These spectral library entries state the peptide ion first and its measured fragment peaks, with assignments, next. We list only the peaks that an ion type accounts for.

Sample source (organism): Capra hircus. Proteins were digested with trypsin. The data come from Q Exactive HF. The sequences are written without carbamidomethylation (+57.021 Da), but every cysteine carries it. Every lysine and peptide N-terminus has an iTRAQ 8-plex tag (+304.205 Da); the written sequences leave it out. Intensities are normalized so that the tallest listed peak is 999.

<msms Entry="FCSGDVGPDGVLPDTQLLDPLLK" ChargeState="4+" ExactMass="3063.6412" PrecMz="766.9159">
<peakList>
<p peak_mz="101.071" int="77" ann="Imm-Q"/>
<p peak_mz="127.087" int="44" ann="internal-GP-CO"/>
<p peak_mz="133.043" int="38" ann="Imm-C(cam)"/>
<p peak_mz="155.082" int="61" ann="internal-GP"/>
<p peak_mz="183.149" int="301" ann="internal-LP-CO"/>
<p peak_mz="185.092" int="93" ann="internal-PD-CO"/>
<p peak_mz="199.180" int="35" ann="internal-LL-CO"/>
<p peak_mz="211.144" int="207" ann="internal-LP"/>
<p peak_mz="212.103" int="34" ann="internal-TQ-H2O"/>
<p peak_mz="213.087" int="477" ann="internal-PD"/>
<p peak_mz="227.175" int="45" ann="internal-LL"/>
<p peak_mz="229.119" int="37" ann="internal-LD"/>
<p peak_mz="230.113" int="118" ann="internal-TQ"/>
<p peak_mz="242.150" int="35" ann="internal-QL"/>
<p peak_mz="260.089" int="42" ann="internal-SGD"/>
<p peak_mz="270.109" int="382" ann="internal-GPD"/>
<p peak_mz="296.124" int="157" ann="internal-PDT-H2O"/>
<p peak_mz="305.209" int="128" ann="cleaved tag"/>
<p peak_mz="314.135" int="192" ann="internal-PDT"/>
<p peak_mz="324.229" int="37" ann="internal-PLL"/>
<p peak_mz="326.170" int="118" ann="internal-LPD"/>
<p peak_mz="327.129" int="140" ann="internal-GPDG"/>
<p peak_mz="342.200" int="38" ann="internal-LLD"/>
<p peak_mz="343.197" int="53" ann="internal-TQL"/>
<p peak_mz="369.175" int="109" ann="internal-DVGP"/>
<p peak_mz="387.771" int="149" ann="y4^2"/>
<p peak_mz="424.281" int="61" ann="a1"/>
<p peak_mz="442.193" int="236" ann="internal-PDTQ"/>
<p peak_mz="451.315" int="689" ann="y1"/>
<p peak_mz="482.260" int="60" ann="internal-PDGVL"/>
<p peak_mz="555.278" int="201" ann="internal-PDTQL"/>
<p peak_mz="564.399" int="446" ann="y2"/>
<p peak_mz="584.311" int="36" ann="a2"/>
<p peak_mz="612.310" int="161" ann="b2"/>
<p peak_mz="668.362" int="86" ann="internal-PDTQLL"/>
<p peak_mz="677.481" int="145" ann="y3"/>
<p peak_mz="699.341" int="71" ann="b3"/>
<p peak_mz="756.363" int="53" ann="b4"/>
<p peak_mz="774.536" int="701" ann="y4"/>
<p peak_mz="871.388" int="999" ann="b5"/>
<p peak_mz="889.558" int="156" ann="y5"/>
<p peak_mz="942.463" int="53" ann="a6"/>
<p peak_mz="970.455" int="404" ann="b6"/>
<p peak_mz="1002.653" int="79" ann="y6"/>
<p peak_mz="1009.467" int="46" ann="b7-H2O"/>
<p peak_mz="1027.476" int="334" ann="b7"/>
<p peak_mz="1239.564" int="61" ann="b9"/>
<p peak_mz="1296.585" int="165" ann="b10"/>
<p peak_mz="1367.655" int="55" ann="a11"/>
<p peak_mz="1395.638" int="120" ann="b11"/>
<p peak_mz="1508.735" int="52" ann="b12"/>
<p peak_mz="1509.739" int="54" ann="b12+i"/>
</peakList>
</msms>
Reliability: 99%

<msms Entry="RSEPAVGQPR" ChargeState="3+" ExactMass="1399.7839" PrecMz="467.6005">
<peakList>
<p peak_mz="101.071" int="322" ann="Imm-Q"/>
<p peak_mz="102.055" int="271" ann="Imm-E"/>
<p peak_mz="112.087" int="226" ann="Imm-R-NH3"/>
<p peak_mz="141.103" int="212" ann="internal-PA-CO"/>
<p peak_mz="157.096" int="116" ann="internal-VG"/>
<p peak_mz="158.093" int="211" ann="y1-NH3"/>
<p peak_mz="169.098" int="208" ann="internal-PA"/>
<p peak_mz="175.120" int="298" ann="y1"/>
<p peak_mz="186.088" int="95" ann="internal-GQ"/>
<p peak_mz="231.158" int="302" ann="b1^2"/>
<p peak_mz="255.145" int="999" ann="y2-NH3"/>
<p peak_mz="272.172" int="207" ann="y2"/>
<p peak_mz="274.675" int="187" ann="b2^2"/>
<p peak_mz="339.196" int="535" ann="b3^2"/>
<p peak_mz="379.212" int="106" ann="b4-NH3^2"/>
<p peak_mz="387.722" int="638" ann="b4^2"/>
<p peak_mz="400.234" int="108" ann="y3"/>
<p peak_mz="423.245" int="640" ann="b5^2"/>
<p peak_mz="457.251" int="702" ann="y4"/>
<p peak_mz="472.774" int="323" ann="b6^2"/>
<p peak_mz="501.285" int="367" ann="b7^2"/>
<p peak_mz="531.313" int="315" ann="b2-NH3"/>
<p peak_mz="556.319" int="514" ann="y5"/>
<p peak_mz="627.354" int="462" ann="y6"/>
<p peak_mz="649.387" int="111" ann="a3"/>
<p peak_mz="660.356" int="292" ann="b3-NH3"/>
<p peak_mz="677.386" int="177" ann="b3"/>
<p peak_mz="724.412" int="804" ann="y7"/>
<p peak_mz="817.475" int="117" ann="a5"/>
<p peak_mz="845.476" int="211" ann="b5"/>
<p peak_mz="940.481" int="123" ann="y9"/>
<p peak_mz="1001.573" int="175" ann="b7"/>
</peakList>
</msms>
Reliability: 99%

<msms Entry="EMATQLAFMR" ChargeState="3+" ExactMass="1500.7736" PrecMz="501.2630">
<peakList>
<p peak_mz="101.071" int="196" ann="Imm-Q"/>
<p peak_mz="102.056" int="44" ann="Imm-E"/>
<p peak_mz="104.053" int="435" ann="Imm-M"/>
<p peak_mz="112.087" int="46" ann="Imm-R-NH3"/>
<p peak_mz="155.082" int="51" ann="internal-AT-H2O"/>
<p peak_mz="157.134" int="23" ann="internal-LA-CO"/>
<p peak_mz="158.092" int="101" ann="y1-NH3"/>
<p peak_mz="173.093" int="24" ann="internal-AT"/>
<p peak_mz="175.119" int="306" ann="y1"/>
<p peak_mz="185.129" int="39" ann="internal-LA"/>
<p peak_mz="191.119" int="54" ann="internal-AF-CO"/>
<p peak_mz="212.105" int="40" ann="internal-TQ-H2O"/>
<p peak_mz="214.155" int="26" ann="internal-QL-CO"/>
<p peak_mz="219.113" int="155" ann="internal-AF"/>
<p peak_mz="230.115" int="87" ann="internal-TQ"/>
<p peak_mz="242.148" int="33" ann="internal-QL"/>
<p peak_mz="251.121" int="54" ann="internal-FM-CO"/>
<p peak_mz="279.115" int="21" ann="internal-FM"/>
<p peak_mz="289.133" int="216" ann="y2-NH3"/>
<p peak_mz="305.210" int="86" ann="cleaved tag"/>
<p peak_mz="306.161" int="92" ann="y2"/>
<p peak_mz="313.187" int="23" ann="internal-QLA"/>
<p peak_mz="332.196" int="22" ann="internal-LAF"/>
<p peak_mz="406.255" int="79" ann="a1"/>
<p peak_mz="434.252" int="999" ann="b1"/>
<p peak_mz="436.202" int="48" ann="y3-NH3"/>
<p peak_mz="453.228" int="176" ann="y3"/>
<p peak_mz="507.244" int="28" ann="y4-NH3"/>
<p peak_mz="524.265" int="384" ann="y4"/>
<p peak_mz="537.298" int="94" ann="a2"/>
<p peak_mz="547.288" int="20" ann="b2-H2O"/>
<p peak_mz="565.291" int="468" ann="b2"/>
<p peak_mz="608.335" int="61" ann="a3"/>
<p peak_mz="620.319" int="19" ann="y5-NH3"/>
<p peak_mz="636.331" int="212" ann="b3"/>
<p peak_mz="637.346" int="349" ann="y5"/>
<p peak_mz="719.362" int="88" ann="b4-H2O"/>
<p peak_mz="737.386" int="45" ann="b4"/>
<p peak_mz="748.381" int="99" ann="y6-NH3"/>
<p peak_mz="765.410" int="69" ann="y6"/>
<p peak_mz="847.434" int="24" ann="b5-H2O"/>
<p peak_mz="848.435" int="27" ann="y7-H2O"/>
<p peak_mz="865.440" int="38" ann="b5"/>
<p peak_mz="866.460" int="78" ann="y7"/>
</peakList>
</msms>
Reliability: 99%

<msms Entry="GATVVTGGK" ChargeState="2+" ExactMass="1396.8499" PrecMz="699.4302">
<peakList>
<p peak_mz="305.209" int="166" ann="cleaved tag"/>
<p peak_mz="362.230" int="879" ann="b1"/>
<p peak_mz="405.273" int="347" ann="a2"/>
<p peak_mz="433.267" int="700" ann="b2"/>
<p peak_mz="451.318" int="278" ann="y1"/>
<p peak_mz="506.319" int="137" ann="a3"/>
<p peak_mz="508.331" int="199" ann="y2"/>
<p peak_mz="516.305" int="423" ann="b3-H2O"/>
<p peak_mz="534.315" int="933" ann="b3"/>
<p peak_mz="565.359" int="414" ann="y3"/>
<p peak_mz="605.386" int="315" ann="a4"/>
<p peak_mz="615.372" int="377" ann="b4-H2O"/>
<p peak_mz="633.385" int="999" ann="b4"/>
<p peak_mz="666.402" int="553" ann="y4"/>
<p peak_mz="732.456" int="639" ann="b5"/>
<p peak_mz="765.474" int="382" ann="y5"/>
<p peak_mz="833.501" int="112" ann="b6"/>
<p peak_mz="864.540" int="142" ann="y6"/>
<p peak_mz="965.572" int="300" ann="y7"/>
</peakList>
</msms>
Reliability: 99%

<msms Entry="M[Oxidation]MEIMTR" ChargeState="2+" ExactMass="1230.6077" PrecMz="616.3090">
<peakList>
<p peak_mz="102.055" int="66" ann="Imm-E"/>
<p peak_mz="104.053" int="181" ann="Imm-M"/>
<p peak_mz="112.087" int="105" ann="Imm-R-NH3"/>
<p peak_mz="157.110" int="32" ann="y1-H2O"/>
<p peak_mz="158.092" int="125" ann="y1-NH3"/>
<p peak_mz="175.119" int="570" ann="y1"/>
<p peak_mz="259.140" int="232" ann="y2-NH3"/>
<p peak_mz="276.167" int="103" ann="y2"/>
<p peak_mz="305.210" int="87" ann="cleaved tag"/>
<p peak_mz="374.174" int="42" ann="internal-MEI"/>
<p peak_mz="390.179" int="108" ann="y3-NH3"/>
<p peak_mz="407.209" int="121" ann="y3"/>
<p peak_mz="452.246" int="134" ann="b1"/>
<p peak_mz="503.266" int="33" ann="y4-NH3"/>
<p peak_mz="520.292" int="348" ann="y4"/>
<p peak_mz="583.290" int="36" ann="b2"/>
<p peak_mz="584.310" int="999" ann="precursor-CH4SO^2"/>
<p peak_mz="631.327" int="57" ann="y5-H2O"/>
<p peak_mz="648.330" int="390" ann="b3-CH4SO"/>
<p peak_mz="712.322" int="150" ann="b3"/>
<p peak_mz="780.373" int="306" ann="y6"/>
<p peak_mz="825.413" int="56" ann="b4"/>
</peakList>
</msms>
Reliability: 99%